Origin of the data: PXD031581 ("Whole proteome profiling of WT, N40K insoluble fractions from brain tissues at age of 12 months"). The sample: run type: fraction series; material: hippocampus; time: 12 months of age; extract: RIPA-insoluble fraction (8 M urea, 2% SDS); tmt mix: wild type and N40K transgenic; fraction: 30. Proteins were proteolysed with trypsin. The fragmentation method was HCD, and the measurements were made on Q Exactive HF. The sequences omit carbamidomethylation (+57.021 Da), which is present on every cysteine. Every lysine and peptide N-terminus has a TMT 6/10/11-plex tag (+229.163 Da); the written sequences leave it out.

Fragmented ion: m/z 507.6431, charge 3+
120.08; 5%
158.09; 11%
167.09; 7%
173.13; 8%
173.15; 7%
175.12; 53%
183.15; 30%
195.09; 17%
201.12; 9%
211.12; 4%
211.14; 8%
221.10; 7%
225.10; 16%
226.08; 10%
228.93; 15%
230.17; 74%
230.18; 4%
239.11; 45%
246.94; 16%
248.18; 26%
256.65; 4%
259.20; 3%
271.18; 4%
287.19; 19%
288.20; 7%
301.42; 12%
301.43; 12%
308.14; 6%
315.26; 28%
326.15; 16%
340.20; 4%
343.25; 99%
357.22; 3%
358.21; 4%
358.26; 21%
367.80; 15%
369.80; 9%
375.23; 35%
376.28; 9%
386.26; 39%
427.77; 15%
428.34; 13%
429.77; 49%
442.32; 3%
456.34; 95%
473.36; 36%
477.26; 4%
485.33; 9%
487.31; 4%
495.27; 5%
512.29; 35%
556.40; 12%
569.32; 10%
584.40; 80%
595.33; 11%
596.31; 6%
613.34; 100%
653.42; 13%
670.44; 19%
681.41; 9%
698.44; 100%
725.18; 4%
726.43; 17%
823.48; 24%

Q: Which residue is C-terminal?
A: R = arginine.

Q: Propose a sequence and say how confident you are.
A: LLQNPITHSLR, 99%

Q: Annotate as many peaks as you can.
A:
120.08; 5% none
158.09; 11% y1-NH3+
167.09; 7% none
173.13; 8% int SL-CO
173.15; 7% none
175.12; 53% y1+
183.15; 30% int PI-CO
195.09; 17% none
201.12; 9% int SL
211.12; 4% int TH-CO
211.14; 8% int PI
221.10; 7% int TH-H2O
225.10; 16% int HS
226.08; 10% none
228.93; 15% none
230.17; 74% tag ion
230.18; 4% none
239.11; 45% int TH
246.94; 16% none
248.18; 26% none
256.65; 4% y4++
259.20; 3% none
271.18; 4% y2-NH3+
287.19; 19% none
288.20; 7% y2+
301.42; 12% none
301.43; 12% none
308.14; 6% int THS-H2O
315.26; 28% a1+
326.15; 16% int THS
340.20; 4% none
343.25; 99% b1+
357.22; 3% y3-H2O+
358.21; 4% y3-NH3+
358.26; 21% none
367.80; 15% none
369.80; 9% none
375.23; 35% y3+
376.28; 9% none
386.26; 39% none
427.77; 15% none
428.34; 13% a2+
429.77; 49% none
442.32; 3% none
456.34; 95% b2+
473.36; 36% none
477.26; 4% none
485.33; 9% none
487.31; 4% none
495.27; 5% y4-NH3+
512.29; 35% y4+
556.40; 12% a3+
569.32; 10% none
584.40; 80% b3+
595.33; 11% y5-H2O+
596.31; 6% y5-NH3+
613.34; 100% y5+
653.42; 13% none
670.44; 19% a4+
681.41; 9% b4-NH3+
698.44; 100% b4+
725.18; 4% none
726.43; 17% y6+
823.48; 24% y7+